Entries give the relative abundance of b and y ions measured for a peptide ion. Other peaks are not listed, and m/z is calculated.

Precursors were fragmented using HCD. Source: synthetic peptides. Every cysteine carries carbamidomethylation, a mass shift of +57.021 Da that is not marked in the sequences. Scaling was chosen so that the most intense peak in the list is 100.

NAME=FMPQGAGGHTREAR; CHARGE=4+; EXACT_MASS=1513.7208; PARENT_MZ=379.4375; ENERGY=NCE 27
M/Z | norm. int. | Annotation
---: | ---: | ---:
175.119 | 7 | y1+
246.156 | 16 | y2+
257.140 | 2 | y6+++
279.116 | 5 | b2+
295.155 | 3 | y8+++
316.677 | 3 | y5++
318.834 | 2 | y9+++
337.841 | 3 | y10+++
380.527 | 1 | y11+++
385.207 | 3 | y6++
412.878 | 53 | y12+++
413.718 | 3 | y7++
442.228 | 34 | y8++
477.747 | 10 | y9++
506.258 | 100 | y10++
570.287 | 66 | y11++
618.813 | 4 | y12++
$$$$

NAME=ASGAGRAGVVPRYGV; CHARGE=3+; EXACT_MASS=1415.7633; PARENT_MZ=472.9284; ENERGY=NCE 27
M/Z | norm. int. | Annotation
---: | ---: | ---:
159.076 | 11 | b2+
296.166 | 4 | y5++
565.825 | 10 | y11++
591.325 | 22 | y5+
601.344 | 10 | y12++
628.316 | 1 | b8+
629.854 | 100 | y13++
673.370 | 40 | y14++
690.393 | 2 | y6+
727.385 | 6 | b9+
$$$$

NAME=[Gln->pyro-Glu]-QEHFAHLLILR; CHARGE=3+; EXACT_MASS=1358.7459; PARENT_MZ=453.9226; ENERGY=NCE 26
M/Z | norm. int. | Annotation
---: | ---: | ---:
175.119 | 10 | y1+
241.082 | 1 | b2+
257.689 | 2 | y4++
288.203 | 11 | y2+
314.231 | 6 | y5++
367.156 | 65 | b6++
378.141 | 22 | b3+
382.761 | 19 | y6++
401.287 | 60 | y3+
418.279 | 16 | y7++
423.698 | 32 | b7++
480.240 | 13 | b8++
491.813 | 31 | y8++
514.371 | 100 | y4+
525.209 | 10 | b4+
536.782 | 2 | b9++
560.343 | 5 | y9++
596.246 | 18 | b5+
627.455 | 43 | y5+
733.305 | 48 | b6+
764.514 | 2 | y6+
835.551 | 1 | y7+
846.389 | 6 | b7+
959.473 | 2 | b8+
$$$$

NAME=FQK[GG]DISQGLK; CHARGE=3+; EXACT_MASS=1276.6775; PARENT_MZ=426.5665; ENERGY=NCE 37
M/Z | norm. int. | Annotation
---: | ---: | ---:
147.113 | 62 | y1+
259.640 | 1 | b3++
260.197 | 20 | y2+
276.134 | 33 | b2+
317.218 | 65 | y3+
445.277 | 20 | y4+
518.272 | 7 | b3+
532.309 | 100 | y5+
633.299 | 7 | b4+
645.393 | 20 | y6+
760.420 | 25 | y7+
$$$$

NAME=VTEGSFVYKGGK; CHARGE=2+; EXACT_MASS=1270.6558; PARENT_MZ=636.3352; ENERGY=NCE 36
M/Z | norm. int. | Annotation
---: | ---: | ---:
147.113 | 10 | y1+
201.123 | 49 | b2+
204.134 | 10 | y2+
261.156 | 62 | y3+
389.251 | 60 | y4+
443.245 | 3 | y8++
471.756 | 11 | y9++
536.277 | 9 | y10++
552.314 | 100 | y5+
586.801 | 17 | y11++
621.288 | 5 | b6+
651.382 | 49 | y6+
798.451 | 37 | y7+
885.483 | 22 | y8+
942.504 | 93 | y9+
1071.547 | 57 | y10+
1172.595 | 21 | y11+
$$$$

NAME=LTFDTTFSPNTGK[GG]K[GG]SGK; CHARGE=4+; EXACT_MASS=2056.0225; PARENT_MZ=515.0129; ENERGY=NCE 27
M/Z | norm. int. | Annotation
---: | ---: | ---:
147.113 | 4 | y1+
204.134 | 3 | y2+
215.139 | 10 | b2+
291.166 | 4 | y3+
382.207 | 8 | y9+++
411.218 | 5 | y10+++
416.735 | 2 | y6++
460.241 | 3 | y11+++
477.234 | 3 | b4+
524.281 | 5 | y8++
533.304 | 9 | y4+
572.807 | 100 | y9++
578.282 | 7 | b5+
616.323 | 52 | y10++
679.330 | 6 | b6+
689.857 | 28 | y11++
740.381 | 3 | y12++
826.398 | 3 | b7+
832.464 | 7 | y6+
848.418 | 4 | y14++
933.511 | 9 | y7+
1047.554 | 4 | y8+
1144.607 | 4 | y9+
1231.639 | 2 | y10+
$$$$

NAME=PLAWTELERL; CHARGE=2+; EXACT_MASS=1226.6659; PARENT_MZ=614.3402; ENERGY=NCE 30
M/Z | norm. int. | Annotation
---: | ---: | ---:
132.102 | 5 | y1+
211.144 | 77 | b2+
282.181 | 66 | b3+
288.203 | 9 | y2+
417.246 | 6 | y3+
468.261 | 9 | b4+
473.753 | 2 | y7++
530.330 | 10 | y4+
548.793 | 4 | b9++
569.308 | 3 | b5+
659.372 | 18 | y5+
760.420 | 57 | y6+
946.499 | 53 | y7+
1017.536 | 100 | y8+
1130.620 | 24 | y9+
$$$$

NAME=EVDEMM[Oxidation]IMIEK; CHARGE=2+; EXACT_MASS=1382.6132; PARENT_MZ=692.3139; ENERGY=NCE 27
M/Z | norm. int. | Annotation
---: | ---: | ---:
147.113 | 28 | y1+
229.118 | 29 | b2+
276.155 | 53 | y2+
344.145 | 7 | b3+
389.239 | 48 | y3+
390.703 | 2 | y6++
456.224 | 13 | y7++
473.188 | 8 | b4+
520.280 | 64 | y4+
578.258 | 8 | y9++
604.228 | 3 | b5+
627.793 | 3 | y10++
633.364 | 47 | y5+
751.264 | 4 | b6+
780.399 | 64 | y6+
864.348 | 4 | b7+
911.440 | 74 | y7+
995.388 | 3 | b8+
1040.483 | 28 | y8+
1155.509 | 100 | y9+
$$$$